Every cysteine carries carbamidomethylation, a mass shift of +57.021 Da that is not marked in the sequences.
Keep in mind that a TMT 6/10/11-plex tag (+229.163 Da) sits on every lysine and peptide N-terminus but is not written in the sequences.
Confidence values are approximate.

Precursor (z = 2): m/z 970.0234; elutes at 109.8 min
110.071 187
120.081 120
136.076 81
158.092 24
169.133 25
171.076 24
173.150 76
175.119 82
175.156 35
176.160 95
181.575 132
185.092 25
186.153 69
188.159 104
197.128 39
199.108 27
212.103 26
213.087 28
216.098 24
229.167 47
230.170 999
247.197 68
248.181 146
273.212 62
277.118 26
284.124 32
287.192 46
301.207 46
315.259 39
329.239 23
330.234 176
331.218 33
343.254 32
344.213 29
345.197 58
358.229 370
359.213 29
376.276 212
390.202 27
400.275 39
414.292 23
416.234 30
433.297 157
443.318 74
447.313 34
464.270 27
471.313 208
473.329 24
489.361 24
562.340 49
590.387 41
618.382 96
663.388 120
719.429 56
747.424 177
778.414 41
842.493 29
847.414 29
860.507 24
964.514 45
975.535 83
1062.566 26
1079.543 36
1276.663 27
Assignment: QLFEIDSVDTEGK
Posterior probability: 0.99
Modifications: only the fixed ones
Molecular formula: C80[13C]8H141N17[15N]2O29
Theoretical neutral mass: 1938.0352 Da
Bonds covered: 12 of 12
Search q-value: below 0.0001
Protein's organism: Mus musculus
Stretches of unproven order: none
Fragment matches:
- 120.08: imm. F
- 230.17: intact tag
- 277.12: internal-FE
- 330.23: a1
- 358.23: b1
- 376.28: y1
- 390.20: internal-LFE
- 433.30: y2
- 443.32: a2
- 471.31: b2
- 562.34: y3
- 590.39: a3
- 618.38: b3
- 663.39: y4
- 719.43: a4
- 747.42: b4
- 778.41: y5
- 842.49: b5-H2O
- 860.51: b5
- 964.51: y7
- 975.54: b6
- 1062.57: b7
- 1079.54: y8
- 1276.66: b9

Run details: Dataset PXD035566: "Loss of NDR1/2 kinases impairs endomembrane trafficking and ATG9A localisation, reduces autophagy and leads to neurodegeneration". Material from Mus musculus was analysed. Recorded for this sample: strain: C57BL/6J background; material: hippocampus; time: postnatal day 20; extract: total proteome (phospho-enrichment flow-through), high-pH reversed-phase fraction; tmt mix: 5 control and 5 Ndr1/2 double knockout hippocampi; fraction: high-pH fraction 4. Enzyme: trypsin. Instrument: Orbitrap Eclipse, HCD.